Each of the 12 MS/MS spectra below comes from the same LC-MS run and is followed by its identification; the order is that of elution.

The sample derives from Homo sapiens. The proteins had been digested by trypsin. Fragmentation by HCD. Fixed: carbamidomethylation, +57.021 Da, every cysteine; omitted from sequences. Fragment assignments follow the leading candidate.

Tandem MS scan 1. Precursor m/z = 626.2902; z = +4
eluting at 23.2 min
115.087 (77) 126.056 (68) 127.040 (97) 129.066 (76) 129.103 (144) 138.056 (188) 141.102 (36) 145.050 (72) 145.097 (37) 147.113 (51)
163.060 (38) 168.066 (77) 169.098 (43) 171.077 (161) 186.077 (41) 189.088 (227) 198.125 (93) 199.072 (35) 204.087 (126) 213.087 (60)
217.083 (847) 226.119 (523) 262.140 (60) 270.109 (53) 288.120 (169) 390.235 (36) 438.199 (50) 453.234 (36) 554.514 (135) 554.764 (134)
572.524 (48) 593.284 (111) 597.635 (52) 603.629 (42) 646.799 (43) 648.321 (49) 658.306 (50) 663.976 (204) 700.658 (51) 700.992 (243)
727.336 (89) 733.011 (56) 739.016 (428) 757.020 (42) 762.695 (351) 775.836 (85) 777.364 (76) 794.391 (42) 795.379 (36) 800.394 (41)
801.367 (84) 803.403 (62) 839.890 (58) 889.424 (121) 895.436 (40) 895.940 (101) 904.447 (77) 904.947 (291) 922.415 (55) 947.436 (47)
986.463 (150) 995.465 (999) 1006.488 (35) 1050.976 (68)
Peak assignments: 147.113 (y1 +K) | 262.140 (y2 +D) | 390.235 (y3 +K) | 648.321 (y5 +EE) | 777.364 (y6 +E) | 453.234 (y7++ +K) | 646.799 (y10++ +EEE) | 775.836 (y12++ +EE) | 839.890 (y13++ +K) | 889.424 (y14++ +V) | 593.284 (y14+++) | 995.465 (y16++ +PD) | 663.976 (y16+++) | 739.016 (y18+++ +PQ) | 554.514 (y18++++) | 762.695 (y19+++ +A) | 217.083 (b2 +TD) | 288.120 (b3 +A) | 129.103 (y1-H2O) | 986.463 (y16-H2O++) | 1050.976 (y17-NH3++) | 199.072 (b2-H2O) | 270.109 (b3-H2O) | 189.088 (a2) | 141.102 (internal AP-CO) | 169.098 (internal AP) | 198.125 (internal PQ-CO) | 213.087 (internal PD) | 226.119 (internal PQ) | 438.199 (internal PQPD) | 554.764 (y18++++ M+1)
Possible peptides:
* TDAPQPDVKEEEEEKEEEKDK (99%)
Modifications: none
Protein's organism: Homo sapiens
Neutral mass: 2501.132 Da
Order not shown by the fragments: T1-D2, P4-Q5, P6-D7

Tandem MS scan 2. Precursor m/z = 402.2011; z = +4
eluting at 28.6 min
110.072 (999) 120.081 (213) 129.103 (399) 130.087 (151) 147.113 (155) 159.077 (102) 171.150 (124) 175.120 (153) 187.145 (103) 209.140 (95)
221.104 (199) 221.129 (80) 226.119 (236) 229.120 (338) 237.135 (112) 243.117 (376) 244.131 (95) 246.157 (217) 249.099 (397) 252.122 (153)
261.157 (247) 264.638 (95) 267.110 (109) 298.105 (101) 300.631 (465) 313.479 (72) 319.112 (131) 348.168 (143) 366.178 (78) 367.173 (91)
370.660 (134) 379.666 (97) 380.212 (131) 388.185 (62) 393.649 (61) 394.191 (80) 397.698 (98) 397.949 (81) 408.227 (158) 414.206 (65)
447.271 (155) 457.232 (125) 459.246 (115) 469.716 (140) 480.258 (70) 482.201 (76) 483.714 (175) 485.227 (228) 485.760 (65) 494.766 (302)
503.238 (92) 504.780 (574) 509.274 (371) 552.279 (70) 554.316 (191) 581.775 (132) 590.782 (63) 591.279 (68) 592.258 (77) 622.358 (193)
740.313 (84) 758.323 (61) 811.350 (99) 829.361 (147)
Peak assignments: 147.113 (y1 +K) | 261.157 (y2 +N) | 408.227 (y3 +F) | 509.274 (y4 +T) | 622.358 (y5 +L) | 380.212 (y6++ +H) | 459.246 (y8++ +SA) | 494.766 (y9++ +A) | 552.279 (y10++ +N(deam)) | 414.206 (y11+++ +H) | 267.110 (b2 +EH) | 366.178 (b3 +V) | 503.238 (b4 +H) | 252.122 (b4++) | 129.103 (y1-H2O) | 130.087 (y1-NH3) | 244.131 (y2-NH3) | 485.760 (y9-H2O++) | 249.099 (b2-H2O) | 348.168 (b3-H2O) | 485.227 (b4-H2O) | 243.117 (b4-H2O++) | 300.631 (b5-H2O++) | 758.323 (b7-H2O) | 379.666 (b7-H2O++) | 829.361 (b8-H2O) | 483.714 (b9-H2O++) | 590.782 (b11-H2O++) | 397.698 (prec-H2O++++) | 159.077 (internal AS) | 209.140 (internal HV-CO) | 237.135 (internal HV) | 367.173 (internal ASAH) | 110.072 (imm H) | 120.081 (imm F) | 397.949 (prec-H2O++++ M+1) | 591.279 (b11-H2O++ M+1)
Possible peptides:
* EHVHN(deam)ASAHLTFNK (99%)
Modifications: deamidation on N5
Protein's organism: Homo sapiens
Neutral mass: 1604.775 Da
Order not shown by the fragments: E1-H2, S7-A8

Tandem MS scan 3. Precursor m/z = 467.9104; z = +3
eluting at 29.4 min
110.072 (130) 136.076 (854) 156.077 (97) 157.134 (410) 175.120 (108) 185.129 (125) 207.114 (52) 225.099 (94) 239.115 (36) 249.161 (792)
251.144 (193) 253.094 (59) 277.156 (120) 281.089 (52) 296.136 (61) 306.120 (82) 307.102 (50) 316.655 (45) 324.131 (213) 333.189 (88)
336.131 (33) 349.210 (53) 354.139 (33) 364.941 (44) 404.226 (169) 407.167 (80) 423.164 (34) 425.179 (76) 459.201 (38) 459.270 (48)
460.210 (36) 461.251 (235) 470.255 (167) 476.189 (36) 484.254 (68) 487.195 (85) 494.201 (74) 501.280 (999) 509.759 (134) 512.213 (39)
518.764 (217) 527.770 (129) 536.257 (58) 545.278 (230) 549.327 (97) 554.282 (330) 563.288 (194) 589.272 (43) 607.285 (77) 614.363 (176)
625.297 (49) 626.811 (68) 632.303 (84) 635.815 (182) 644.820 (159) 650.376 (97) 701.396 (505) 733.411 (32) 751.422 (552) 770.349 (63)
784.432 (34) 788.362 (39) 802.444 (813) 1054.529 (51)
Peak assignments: 175.120 (y1 +R) | 333.189 (y3 +SA) | 404.226 (y4 +A) | 501.280 (y5 +P) | 251.144 (y5++) | 614.363 (y6 +L) | 701.396 (y7 +S) | 802.444 (y8 +T) | 470.255 (y9++ +H) | 1054.529 (y10 +N(deam)) | 527.770 (y10++) | 563.288 (y11++ +A) | 644.820 (y12++ +Y) | 277.156 (b2 +LY) | 788.362 (b7) | 484.254 (y5-NH3) | 784.432 (y8-H2O) | 461.251 (y9-H2O++) | 518.764 (y10-H2O++) | 554.282 (y11-H2O++) | 635.815 (y12-H2O++) | 770.349 (b7-H2O) | 249.161 (a2) | 225.099 (internal N(deam)H-CO) | 239.115 (internal HT) | 253.094 (internal N(deam)H) | 324.131 (internal AN(deam)H) | 336.131 (internal N(deam)HT-H2O) | 354.139 (internal N(deam)HT) | 425.179 (internal AN(deam)HT) | 487.195 (internal YAN(deam)H) | 110.072 (imm H) | 136.076 (imm Y)
Possible peptides:
* LYAN(deam)HTSLPASAR (99%)
Modifications: deamidation on N4
Protein's organism: Homo sapiens
Neutral mass: 1400.709 Da
Order not shown by the fragments: S11-A12

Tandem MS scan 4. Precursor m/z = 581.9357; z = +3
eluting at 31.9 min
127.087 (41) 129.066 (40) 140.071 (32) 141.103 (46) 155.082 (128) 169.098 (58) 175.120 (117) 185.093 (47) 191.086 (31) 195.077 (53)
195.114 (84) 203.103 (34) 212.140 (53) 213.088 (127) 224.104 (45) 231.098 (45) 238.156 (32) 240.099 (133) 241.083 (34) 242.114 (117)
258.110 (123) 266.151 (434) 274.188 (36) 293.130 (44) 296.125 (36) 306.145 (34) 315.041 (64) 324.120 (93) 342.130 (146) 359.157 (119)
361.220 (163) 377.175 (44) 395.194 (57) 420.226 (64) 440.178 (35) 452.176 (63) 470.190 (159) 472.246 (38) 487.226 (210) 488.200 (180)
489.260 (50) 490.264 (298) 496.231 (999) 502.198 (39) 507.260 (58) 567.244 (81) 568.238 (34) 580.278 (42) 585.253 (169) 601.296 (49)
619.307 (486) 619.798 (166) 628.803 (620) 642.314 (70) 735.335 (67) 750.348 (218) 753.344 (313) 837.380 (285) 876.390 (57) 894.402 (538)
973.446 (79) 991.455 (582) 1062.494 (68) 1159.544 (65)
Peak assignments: 175.120 (y1 +R) | 274.188 (y2 +V) | 361.220 (y3 +S) | 490.264 (y4 +E) | 619.307 (y5 +E) | 750.348 (y6 +M) | 837.380 (y7 +S) | 894.402 (y8 +G) | 991.455 (y9 +P) | 496.231 (y9++) | 1062.494 (y10 +A) | 1159.544 (y11 +P) | 580.278 (y11++) | 628.803 (y12++ +P) | 231.098 (b2 +ET) | 488.200 (b4 +EQ) | 585.253 (b5 +P) | 753.344 (b7 +PA) | 601.296 (y5-H2O) | 876.390 (y8-H2O) | 973.446 (y9-H2O) | 487.226 (y9-H2O++) | 619.798 (y12-H2O++) | 213.088 (b2-H2O) | 342.130 (b3-H2O) | 470.190 (b4-H2O) | 567.244 (b5-H2O) | 735.335 (b7-H2O) | 203.103 (a2) | 127.087 (internal PG-CO) | 141.103 (internal PA-CO) | 155.082 (internal PG) | 169.098 (internal PA) | 195.114 (internal PP) | 224.104 (internal PGS-H2O) | 240.099 (internal EQ-H2O) | 242.114 (internal PGS) | 258.110 (internal EQ) | 266.151 (internal PPA) | 359.157 (internal TEQ) | 420.226 (internal PPAPG) | 502.198 (internal PGSME) | 507.260 (internal PPAPGS)
Possible peptides:
* ETEQPPAPGSMEESVR (99%)
Modifications: none
Protein's organism: Homo sapiens
Neutral mass: 1742.785 Da
Order not shown by the fragments: E1-T2, E3-Q4

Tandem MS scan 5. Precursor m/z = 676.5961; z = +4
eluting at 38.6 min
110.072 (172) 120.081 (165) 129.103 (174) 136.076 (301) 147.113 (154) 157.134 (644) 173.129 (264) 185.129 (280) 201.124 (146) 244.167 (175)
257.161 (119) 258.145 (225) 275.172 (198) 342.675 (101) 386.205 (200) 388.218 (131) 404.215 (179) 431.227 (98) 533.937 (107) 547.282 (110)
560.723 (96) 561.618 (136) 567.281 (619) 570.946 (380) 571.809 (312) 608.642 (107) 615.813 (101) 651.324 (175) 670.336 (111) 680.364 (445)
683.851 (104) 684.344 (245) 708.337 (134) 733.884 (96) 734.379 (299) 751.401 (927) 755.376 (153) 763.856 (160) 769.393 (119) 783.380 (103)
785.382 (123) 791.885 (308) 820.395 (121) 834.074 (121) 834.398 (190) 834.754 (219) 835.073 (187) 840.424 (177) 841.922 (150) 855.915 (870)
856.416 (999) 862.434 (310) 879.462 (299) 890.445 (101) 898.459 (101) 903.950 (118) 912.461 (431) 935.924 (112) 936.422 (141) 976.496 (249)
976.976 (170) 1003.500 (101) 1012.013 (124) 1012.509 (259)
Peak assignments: 147.113 (y1 +K) | 275.172 (y2 +Q) | 404.215 (y3 +E) | 567.281 (y4 +Y) | 680.364 (y5 +L) | 751.401 (y6 +A) | 879.462 (y7 +Q) | 185.129 (b2 +AL) | 708.337 (b6) | 683.851 (b12++) | 791.885 (b14++ +SE) | 855.915 (b15++ +Q) | 570.946 (b15+++) | 912.461 (b16++ +L) | 608.642 (b16+++) | 976.496 (b17++ +Q) | 651.324 (b17+++) | 1012.013 (b18++ +A) | 129.103 (y1-H2O) | 257.161 (y2-H2O) | 258.145 (y2-NH3) | 386.205 (y3-H2O) | 734.379 (y6-NH3) | 862.434 (y7-NH3) | 431.227 (y7-H2O++) | 890.445 (b8-H2O) | 783.380 (b14-NH3++) | 903.950 (b16-NH3++) | 1003.500 (b18-NH3++) | 157.134 (a2) | 173.129 (internal SL-CO) | 201.124 (internal SL) | 110.072 (imm H) | 136.076 (imm Y) | 856.416 (b15++ M+1) | 1012.509 (b18++ M+1)
Possible peptides:
* ALEEQHSLLHAHSEQLQALYEQK isolated at M+1 (90%)
Modifications: none
Protein's organism: Homo sapiens
Neutral mass: 2702.355 Da (M+1 peak)
Order not shown by the fragments: A1-L2, E3-H6, S7-H12, S13-E14

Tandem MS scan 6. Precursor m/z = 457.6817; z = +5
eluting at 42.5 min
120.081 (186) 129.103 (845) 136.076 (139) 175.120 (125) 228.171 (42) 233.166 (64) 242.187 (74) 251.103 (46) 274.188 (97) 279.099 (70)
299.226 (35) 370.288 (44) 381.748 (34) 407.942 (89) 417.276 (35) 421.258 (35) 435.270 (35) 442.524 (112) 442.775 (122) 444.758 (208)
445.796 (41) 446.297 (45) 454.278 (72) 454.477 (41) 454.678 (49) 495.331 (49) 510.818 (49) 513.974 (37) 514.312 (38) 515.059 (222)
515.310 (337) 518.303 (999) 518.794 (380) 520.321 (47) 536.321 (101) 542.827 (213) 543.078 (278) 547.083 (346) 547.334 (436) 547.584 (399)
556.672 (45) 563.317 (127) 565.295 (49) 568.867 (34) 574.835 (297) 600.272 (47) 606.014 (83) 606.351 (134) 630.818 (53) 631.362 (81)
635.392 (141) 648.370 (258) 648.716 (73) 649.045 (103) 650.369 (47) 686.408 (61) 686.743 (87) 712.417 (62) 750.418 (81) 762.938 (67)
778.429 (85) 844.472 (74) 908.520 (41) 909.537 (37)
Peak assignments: 175.120 (y1 +R) | 274.188 (y2 +V) | 421.258 (y3 +F) | 444.758 (y7++) | 574.835 (y9++ +LF) | 648.370 (y10++ +F) | 712.417 (y11++ +K) | 762.938 (y12++ +T) | 844.472 (y13++ +Y) | 563.317 (y13+++) | 908.520 (y14++ +K) | 606.014 (y14+++) | 648.716 (y15+++ +K) | 686.408 (y16+++ +L) | 228.171 (b2 +VK) | 299.226 (b5++ +LKK) | 495.331 (b8++ +YTK) | 568.867 (b9++ +F) | 417.276 (b10+++ +L) | 454.278 (prec-NH3^5) | 536.321 (internal KFLF) | 120.081 (imm F) | 136.076 (imm Y) | 454.477 (prec-NH3^5 M+1) | 454.678 (prec-NH3^5 M+2) | 606.351 (y14+++ M+1) | 649.045 (y15+++ M+1) | 686.743 (y16+++ M+1)
Possible peptides:
* VKLKKYTKFLFVRDPFVR (99%)
Modifications: none
Protein's organism: Homo sapiens
Neutral mass: 2283.372 Da
Order not shown by the fragments: V1-K2, V12-P15

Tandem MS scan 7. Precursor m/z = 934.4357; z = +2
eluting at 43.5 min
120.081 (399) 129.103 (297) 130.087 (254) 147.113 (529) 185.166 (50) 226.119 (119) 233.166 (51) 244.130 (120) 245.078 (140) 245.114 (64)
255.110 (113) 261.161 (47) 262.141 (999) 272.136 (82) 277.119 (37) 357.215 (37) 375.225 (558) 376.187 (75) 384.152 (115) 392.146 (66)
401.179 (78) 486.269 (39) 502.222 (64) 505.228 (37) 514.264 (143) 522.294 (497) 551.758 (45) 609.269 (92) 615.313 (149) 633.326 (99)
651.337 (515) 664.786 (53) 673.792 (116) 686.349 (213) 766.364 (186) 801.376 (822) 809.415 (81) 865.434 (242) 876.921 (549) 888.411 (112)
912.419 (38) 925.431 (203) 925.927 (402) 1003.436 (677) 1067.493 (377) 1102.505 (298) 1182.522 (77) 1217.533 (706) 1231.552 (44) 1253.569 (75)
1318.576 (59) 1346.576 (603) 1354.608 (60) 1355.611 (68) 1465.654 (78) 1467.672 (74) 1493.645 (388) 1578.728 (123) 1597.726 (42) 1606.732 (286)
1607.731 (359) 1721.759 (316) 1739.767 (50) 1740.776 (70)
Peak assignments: 147.113 (y1 +K) | 262.141 (y2 +D) | 375.225 (y3 +L) | 522.294 (y4 +F) | 651.337 (y5 +E) | 766.364 (y6 +D) | 865.434 (y7 +V) | 1067.493 (y9 +SD) | 1182.522 (y10 +D) | 1253.569 (y11 +A) | 1354.608 (y12 +T) | 876.921 (y15++ +REL) | 272.136 (b2 +DR) | 401.179 (b3 +E) | 514.264 (b4 +L) | 615.313 (b5 +T) | 686.349 (b6 +A) | 801.376 (b7 +D) | 888.411 (b8 +S) | 1003.436 (b9 +D) | 502.222 (b9++) | 1102.505 (b10 +V) | 551.758 (b10++) | 1217.533 (b11 +D) | 609.269 (b11++) | 1346.576 (b12 +E) | 673.792 (b12++) | 1493.645 (b13 +F) | 1606.732 (b14 +L) | 1721.759 (b15 +D) | 129.103 (y1-H2O) | 130.087 (y1-NH3) | 244.130 (y2-H2O) | 245.114 (y2-NH3) | 357.215 (y3-H2O) | 633.326 (y5-H2O) | 1578.728 (y14-H2O) | 255.110 (b2-NH3) | 384.152 (b3-NH3) | 664.786 (b12-H2O++) | 486.269 (a4) | 1318.576 (a12) | 1465.654 (a13) | 925.431 (prec-H2O++) | 925.927 (prec-NH3++) | 233.166 (internal FL-CO) | 245.078 (internal DE) | 261.161 (internal FL) | 277.119 (internal EF) | 376.187 (internal FLD) | 392.146 (internal DEF) | 505.228 (internal DEFL) | 120.081 (imm F) | 1355.611 (y12 M+1) | 1607.731 (b14 M+1)
Possible peptides:
* DRELTADSDVDEFLDK (99%)
Modifications: none
Protein's organism: Homo sapiens
Neutral mass: 1866.857 Da
Order not shown by the fragments: none

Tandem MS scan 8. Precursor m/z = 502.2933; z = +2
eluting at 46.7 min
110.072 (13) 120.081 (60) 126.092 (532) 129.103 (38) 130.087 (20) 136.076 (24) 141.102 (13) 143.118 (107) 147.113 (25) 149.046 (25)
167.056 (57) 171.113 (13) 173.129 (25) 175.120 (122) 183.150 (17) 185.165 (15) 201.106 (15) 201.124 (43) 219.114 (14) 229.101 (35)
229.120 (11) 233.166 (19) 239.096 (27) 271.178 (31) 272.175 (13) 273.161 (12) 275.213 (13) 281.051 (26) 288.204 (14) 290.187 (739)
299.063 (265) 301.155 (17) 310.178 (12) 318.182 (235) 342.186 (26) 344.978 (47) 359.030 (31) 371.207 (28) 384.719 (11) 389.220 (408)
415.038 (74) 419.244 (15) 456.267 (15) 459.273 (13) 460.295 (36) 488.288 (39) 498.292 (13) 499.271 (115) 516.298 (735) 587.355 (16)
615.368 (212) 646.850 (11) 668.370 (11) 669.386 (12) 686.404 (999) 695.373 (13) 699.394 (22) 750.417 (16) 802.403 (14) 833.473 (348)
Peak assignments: 175.120 (y1 +R) | 288.204 (y2 +L) | 419.244 (y3 +M) | 516.298 (y4 +P) | 615.368 (y5 +V) | 686.404 (y6 +A) | 833.473 (y7 +F) | 171.113 (b1 +(ac)-K) | 318.182 (b2 +F) | 389.220 (b3 +A) | 488.288 (b4 +V) | 271.178 (y2-NH3) | 499.271 (y4-NH3) | 301.155 (b2-NH3) | 371.207 (b3-H2O) | 143.118 (a1) | 290.187 (a2) | 460.295 (a4) | 201.106 (internal PM-CO) | 219.114 (internal FA) | 229.101 (internal PM) | 342.186 (internal PML) | 120.081 (imm F)
Possible peptides:
* (ac)-KFAVPMLR (98%)
Modifications: acetylation on the N-terminus
Protein's organism: Homo sapiens
Neutral mass: 1002.572 Da
Order not shown by the fragments: none

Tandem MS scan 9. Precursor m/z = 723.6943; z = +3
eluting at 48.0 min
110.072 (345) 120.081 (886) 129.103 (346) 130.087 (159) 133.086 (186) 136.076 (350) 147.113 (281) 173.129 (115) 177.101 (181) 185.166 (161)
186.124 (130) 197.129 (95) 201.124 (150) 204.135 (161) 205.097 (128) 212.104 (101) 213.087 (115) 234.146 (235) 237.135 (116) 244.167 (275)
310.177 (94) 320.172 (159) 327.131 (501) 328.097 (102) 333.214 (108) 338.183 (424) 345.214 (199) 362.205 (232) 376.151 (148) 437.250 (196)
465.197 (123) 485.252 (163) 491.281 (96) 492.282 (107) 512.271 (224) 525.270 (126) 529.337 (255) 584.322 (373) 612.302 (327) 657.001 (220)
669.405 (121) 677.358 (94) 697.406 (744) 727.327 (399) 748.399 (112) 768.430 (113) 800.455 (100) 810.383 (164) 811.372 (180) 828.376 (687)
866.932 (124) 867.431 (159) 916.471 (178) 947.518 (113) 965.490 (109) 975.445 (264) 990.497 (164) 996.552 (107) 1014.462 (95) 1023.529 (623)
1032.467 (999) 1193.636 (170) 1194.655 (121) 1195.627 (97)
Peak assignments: 147.113 (y1 +K) | 362.205 (y3 +SQ) | 525.270 (y4 +Y) | 612.302 (y5 +S) | 727.327 (y6 +D) | 828.376 (y7 +T) | 975.445 (y8 +F) | 1032.467 (y9 +G) | 437.250 (b4) | 584.322 (b5 +F) | 697.406 (b6 +L) | 1023.529 (b9 +PND) | 512.271 (b9++) | 1193.636 (b11 +LG) | 129.103 (y1-H2O) | 130.087 (y1-NH3) | 1014.462 (y9-H2O) | 185.166 (a2) | 173.129 (internal IS-CO) | 177.101 (internal GF-CO) | 201.124 (internal IS) | 205.097 (internal GF) | 212.104 (internal PN) | 320.172 (internal ISH-H2O) | 327.131 (internal PND) | 338.183 (internal ISH) | 485.252 (internal ISHF) | 110.072 (imm H) | 120.081 (imm F) | 136.076 (imm Y)
Possible peptides:
* VISHFLPNDLGFTDSYSQK isolated at M+1 (90%)
Modifications: none
Protein's organism: Homo sapiens
Neutral mass: 2168.061 Da (M+1 peak)
Order not shown by the fragments: V1-H4, P7-D9, S17-Q18

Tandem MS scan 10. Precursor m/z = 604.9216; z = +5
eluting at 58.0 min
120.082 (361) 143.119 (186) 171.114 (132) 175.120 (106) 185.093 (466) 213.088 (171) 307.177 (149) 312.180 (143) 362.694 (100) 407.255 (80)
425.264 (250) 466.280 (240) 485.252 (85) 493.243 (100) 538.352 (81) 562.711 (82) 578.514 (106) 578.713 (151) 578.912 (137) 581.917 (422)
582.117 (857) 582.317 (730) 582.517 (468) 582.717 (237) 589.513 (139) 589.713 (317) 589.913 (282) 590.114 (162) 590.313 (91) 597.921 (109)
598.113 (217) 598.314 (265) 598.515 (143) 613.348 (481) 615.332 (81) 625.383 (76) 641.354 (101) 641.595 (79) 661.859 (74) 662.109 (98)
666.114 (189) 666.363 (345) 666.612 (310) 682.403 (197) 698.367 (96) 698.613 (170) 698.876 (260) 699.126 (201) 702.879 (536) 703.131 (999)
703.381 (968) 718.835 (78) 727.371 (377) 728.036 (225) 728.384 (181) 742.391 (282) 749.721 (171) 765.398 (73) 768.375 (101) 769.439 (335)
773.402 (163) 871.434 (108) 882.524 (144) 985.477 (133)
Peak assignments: 466.280 (y3 +YRK) | 613.348 (y4 +F) | 307.177 (y4++) | 742.391 (y5 +E) | 871.434 (y6 +E) | 985.477 (y7 +N) | 493.243 (y7++) | 727.371 (y17+++) | 581.917 (y23^5) | 213.088 (b2 +DP) | 615.332 (b5 +FVR) | 362.694 (y5-H2O++) | 185.093 (a2) | 120.082 (imm F) | 582.117 (y23^5 M+1) | 582.317 (y23^5 M+2) | 582.517 (y23^5 M+3)
Possible peptides:
* DPFVRLISAFRSKFELENEEFYRK (90%)
Modifications: none
Protein's organism: Homo sapiens
Neutral mass: 3019.572 Da
Order not shown by the fragments: F3-R5, S8-E17, Y22-K24

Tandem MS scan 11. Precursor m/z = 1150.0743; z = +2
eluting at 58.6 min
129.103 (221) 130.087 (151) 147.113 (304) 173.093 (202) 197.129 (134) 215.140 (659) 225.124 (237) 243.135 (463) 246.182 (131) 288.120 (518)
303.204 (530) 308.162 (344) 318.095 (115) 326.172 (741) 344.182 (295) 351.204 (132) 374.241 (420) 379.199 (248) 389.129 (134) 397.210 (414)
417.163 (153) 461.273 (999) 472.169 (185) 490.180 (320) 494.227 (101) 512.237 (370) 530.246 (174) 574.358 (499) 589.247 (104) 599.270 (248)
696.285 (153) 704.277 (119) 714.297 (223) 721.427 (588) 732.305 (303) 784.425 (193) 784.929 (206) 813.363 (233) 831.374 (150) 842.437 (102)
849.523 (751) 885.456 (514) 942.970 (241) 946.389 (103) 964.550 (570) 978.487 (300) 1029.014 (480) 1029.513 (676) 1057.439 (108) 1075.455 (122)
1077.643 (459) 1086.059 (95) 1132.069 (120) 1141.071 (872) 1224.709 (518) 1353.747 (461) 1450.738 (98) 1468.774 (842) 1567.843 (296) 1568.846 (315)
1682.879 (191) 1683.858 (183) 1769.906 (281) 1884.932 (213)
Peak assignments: 147.113 (y1 +K) | 246.182 (y2 +V) | 303.204 (y3 +G) | 374.241 (y4 +A) | 461.273 (y5 +S) | 574.358 (y6 +L) | 721.427 (y7 +F) | 849.523 (y8 +K) | 964.550 (y9 +D) | 1077.643 (y10 +L) | 1224.709 (y11 +F) | 1353.747 (y12 +E) | 1468.774 (y13 +D) | 1567.843 (y14 +V) | 784.425 (y14++) | 1682.879 (y15 +D) | 1769.906 (y16 +S) | 885.456 (y16++) | 1884.932 (y17 +D) | 942.970 (y17++) | 978.487 (y18++ +A) | 1029.014 (y19++ +T) | 243.135 (b2 +EL) | 344.182 (b3 +T) | 530.246 (b5 +AD) | 732.305 (b7 +SD) | 831.374 (b8 +V) | 1075.455 (b10 +DE) | 129.103 (y1-H2O) | 130.087 (y1-NH3) | 225.124 (b2-H2O) | 326.172 (b3-H2O) | 397.210 (b4-H2O) | 512.237 (b5-H2O) | 599.270 (b6-H2O) | 714.297 (b7-H2O) | 813.363 (b8-H2O) | 1057.439 (b10-H2O) | 215.140 (a2) | 1141.071 (prec-H2O++) | 173.093 (internal TA) | 288.120 (internal TAD) | 318.095 (internal DSD) | 389.129 (internal ADSD) | 417.163 (internal DSDV) | 784.929 (y14++ M+1) | 1029.513 (y19++ M+1) | 1568.846 (y14 M+1)
Possible peptides:
* ELTADSDVDEFLDKFLSAGVK (99%)
Modifications: none
Protein's organism: Homo sapiens
Neutral mass: 2298.134 Da
Order not shown by the fragments: E1-L2

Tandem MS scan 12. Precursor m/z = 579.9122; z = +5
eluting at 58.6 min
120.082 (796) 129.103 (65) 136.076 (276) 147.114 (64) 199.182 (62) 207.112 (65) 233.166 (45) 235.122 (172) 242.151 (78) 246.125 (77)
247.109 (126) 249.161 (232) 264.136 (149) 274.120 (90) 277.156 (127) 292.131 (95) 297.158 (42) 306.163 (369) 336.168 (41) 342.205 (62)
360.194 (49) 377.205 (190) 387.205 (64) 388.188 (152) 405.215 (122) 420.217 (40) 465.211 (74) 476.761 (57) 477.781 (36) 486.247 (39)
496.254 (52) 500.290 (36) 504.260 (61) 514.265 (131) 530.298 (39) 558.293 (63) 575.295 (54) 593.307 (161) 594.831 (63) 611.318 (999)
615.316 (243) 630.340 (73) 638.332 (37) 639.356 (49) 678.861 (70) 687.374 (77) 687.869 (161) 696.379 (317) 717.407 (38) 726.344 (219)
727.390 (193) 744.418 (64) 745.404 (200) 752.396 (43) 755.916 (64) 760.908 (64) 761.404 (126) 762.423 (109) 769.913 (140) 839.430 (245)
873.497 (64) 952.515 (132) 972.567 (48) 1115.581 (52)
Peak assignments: 147.114 (y1 +K) | 377.205 (y3 +TE) | 514.265 (y4 +H) | 611.318 (y5 +P) | 306.163 (y5++) | 726.344 (y6 +D) | 839.430 (y7 +L) | 420.217 (y7++) | 952.515 (y8 +L) | 476.761 (y8++) | 1115.581 (y9 +Y) | 558.293 (y9++) | 678.861 (y11++ +IQ) | 752.396 (y12++ +F) | 504.260 (b4) | 575.295 (b5 +A) | 745.404 (b7 +GL) | 873.497 (b8 +K) | 972.567 (b9 +V) | 530.298 (b10++ +S) | 639.356 (b12++ +FA) | 696.379 (b13++ +N) | 769.913 (b14++ +F) | 129.103 (y1-H2O) | 496.254 (y4-H2O) | 593.307 (y5-H2O) | 297.158 (y5-H2O++) | 486.247 (b4-H2O) | 727.390 (b7-H2O) | 477.781 (b9-H2O++) | 594.831 (b11-H2O++) | 687.374 (b13-H2O++) | 687.869 (b13-NH3++) | 760.908 (b14-H2O++) | 761.404 (b14-NH3++) | 717.407 (a7) | 235.122 (internal PH) | 242.151 (internal IQ) | 249.161 (internal YL-CO) | 264.136 (internal QY-CO) | 277.156 (internal YL) | 292.131 (internal QY) | 336.168 (internal PHT) | 342.205 (internal LLD) | 405.215 (internal IQY) | 465.211 (internal PHTE) | 120.082 (imm F) | 136.076 (imm Y)
Possible peptides:
* EAFRAGLKVSFANFIQYLLDPHTEK isolated at M+1 (90%)
Modifications: none
Protein's organism: Homo sapiens
Neutral mass: 2894.525 Da (M+1 peak)
Order not shown by the fragments: E1-R4, G6-L7, F11-A12, I15-Q16, T23-E24